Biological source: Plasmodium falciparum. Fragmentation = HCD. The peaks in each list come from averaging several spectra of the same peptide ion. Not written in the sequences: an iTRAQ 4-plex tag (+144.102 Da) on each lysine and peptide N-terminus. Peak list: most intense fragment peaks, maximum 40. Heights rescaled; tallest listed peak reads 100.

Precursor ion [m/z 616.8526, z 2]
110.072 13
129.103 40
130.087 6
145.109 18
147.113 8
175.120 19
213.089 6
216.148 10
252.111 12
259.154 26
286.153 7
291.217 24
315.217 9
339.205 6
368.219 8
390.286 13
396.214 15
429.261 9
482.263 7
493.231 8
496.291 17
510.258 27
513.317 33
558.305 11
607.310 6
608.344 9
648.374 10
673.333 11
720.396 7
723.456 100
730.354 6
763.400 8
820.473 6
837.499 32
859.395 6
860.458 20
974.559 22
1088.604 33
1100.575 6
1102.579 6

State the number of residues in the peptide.
Length: 9 residues.

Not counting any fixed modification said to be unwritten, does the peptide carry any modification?
None.

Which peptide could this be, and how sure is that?
NHNPIPIQR (high, 99%)

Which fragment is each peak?
y(6): 723.456
y(4): 513.317
y(7): 837.499
b(3): 510.258
b(1): 259.154
y(8): 974.559
y(1): 175.120
intact tag: 145.109
y(4)-NH3: 496.291
b(2): 396.214
imm H: 110.072
int(HN): 252.111
prec-NH3^2: 608.344
b(3)-NH3: 493.231
a(2): 368.219
b(5): 720.396
a(3): 482.263
y(2)-NH3: 286.153
int(PIQ): 339.205
y(7)-NH3: 820.473
b(4): 607.310